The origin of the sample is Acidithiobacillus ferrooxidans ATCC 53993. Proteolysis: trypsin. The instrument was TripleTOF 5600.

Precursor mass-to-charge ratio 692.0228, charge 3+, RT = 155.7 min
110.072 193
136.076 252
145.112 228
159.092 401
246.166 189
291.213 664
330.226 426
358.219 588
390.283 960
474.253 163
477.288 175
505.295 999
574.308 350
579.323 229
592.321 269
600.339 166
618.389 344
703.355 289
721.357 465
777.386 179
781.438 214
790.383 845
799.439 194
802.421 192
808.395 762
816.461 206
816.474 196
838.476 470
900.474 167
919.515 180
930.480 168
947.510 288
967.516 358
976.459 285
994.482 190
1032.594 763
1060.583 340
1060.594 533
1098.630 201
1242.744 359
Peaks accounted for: 291.21 is y1, 390.28 is y2, 618.39 is y4, 838.48 is y6, 967.52 is y7, 358.22 is b3, 505.30 is b4, 592.32 is b5, 721.36 is b6, 808.40 is b7, 994.48 is b8, 574.31 is b5-H2O, 703.36 is b6-H2O, 790.38 is b7-H2O, 976.46 is b8-H2O, 330.23 is a3, 136.08 is Imm-Y, 159.09 is Imm-W
Peptide call: (+144.10)-GGVFSESWLEGYLDVK(+144.10) (99%)
Mods: an iTRAQ 4-plex tag on the N-terminus and an iTRAQ 4-plex tag on K16 | Chemical formula: C91[13C]6H144N20[15N]2O28 | Mass error: -9.5 ppm | Share of listed intensity explained: 62% | Cleavages seen: 11 of 15